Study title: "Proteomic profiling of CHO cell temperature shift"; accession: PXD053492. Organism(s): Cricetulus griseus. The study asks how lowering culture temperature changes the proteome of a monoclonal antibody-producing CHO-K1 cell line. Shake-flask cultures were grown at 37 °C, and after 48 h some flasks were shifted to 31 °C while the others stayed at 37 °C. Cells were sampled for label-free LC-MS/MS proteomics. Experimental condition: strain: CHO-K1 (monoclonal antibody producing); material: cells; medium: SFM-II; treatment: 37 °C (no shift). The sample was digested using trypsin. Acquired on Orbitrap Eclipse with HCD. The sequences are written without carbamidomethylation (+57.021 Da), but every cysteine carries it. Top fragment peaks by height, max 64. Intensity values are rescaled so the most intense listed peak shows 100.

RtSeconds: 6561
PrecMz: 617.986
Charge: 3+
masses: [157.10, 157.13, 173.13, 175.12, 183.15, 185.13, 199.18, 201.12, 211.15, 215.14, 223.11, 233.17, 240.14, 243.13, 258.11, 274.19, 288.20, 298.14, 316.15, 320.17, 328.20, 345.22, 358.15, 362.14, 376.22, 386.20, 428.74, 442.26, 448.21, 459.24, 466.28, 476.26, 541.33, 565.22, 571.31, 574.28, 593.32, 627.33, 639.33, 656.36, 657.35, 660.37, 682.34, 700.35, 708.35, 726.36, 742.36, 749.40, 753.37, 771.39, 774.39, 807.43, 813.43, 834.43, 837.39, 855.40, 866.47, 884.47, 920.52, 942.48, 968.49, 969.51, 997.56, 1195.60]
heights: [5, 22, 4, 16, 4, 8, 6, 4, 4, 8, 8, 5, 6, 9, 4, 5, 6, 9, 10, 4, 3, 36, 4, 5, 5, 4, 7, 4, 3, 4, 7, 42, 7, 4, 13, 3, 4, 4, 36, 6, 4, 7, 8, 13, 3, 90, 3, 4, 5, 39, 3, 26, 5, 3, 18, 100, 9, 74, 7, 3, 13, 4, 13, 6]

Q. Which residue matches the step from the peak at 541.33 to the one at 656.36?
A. The distance between the peaks is 115.03, which fits the residue mass of aspartate (D), 115.03.

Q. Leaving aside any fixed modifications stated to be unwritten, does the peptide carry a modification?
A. No modification to report.

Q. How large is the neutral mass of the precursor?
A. 1850.936 Da [(m/z − 1.00728) × 3].

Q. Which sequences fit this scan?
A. AIEKVDDLLESYMGIR
Probability: 0.99

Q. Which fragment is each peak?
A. 175.12 y1 | 288.20 y2 | 345.22 y3 | 476.26 y4 | 639.33 y5 | 320.17 y5++ | 726.36 y6 | 855.40 y7 | 968.49 y8 | 834.43 y14++ | 185.13 b2 | 442.26 b4 | 541.33 b5 | 656.36 b6 | 771.39 b7 | 386.20 b7++ | 884.47 b8 | 997.56 b9 | 328.20 y3-NH3 | 459.24 y4-NH3 | 708.35 y6-H2O | 837.39 y7-H2O | 753.37 b7-H2O | 866.47 b8-H2O | 157.13 a2 | 215.14 internal-IE-CO | 243.13 internal-IE
Apparently also in the isolation window: DSLIFLVDASR, charge 2, m/z 618.34; its peaks: 316.15 b3 | 660.37 y6 | 807.43 y7 | 920.52 y8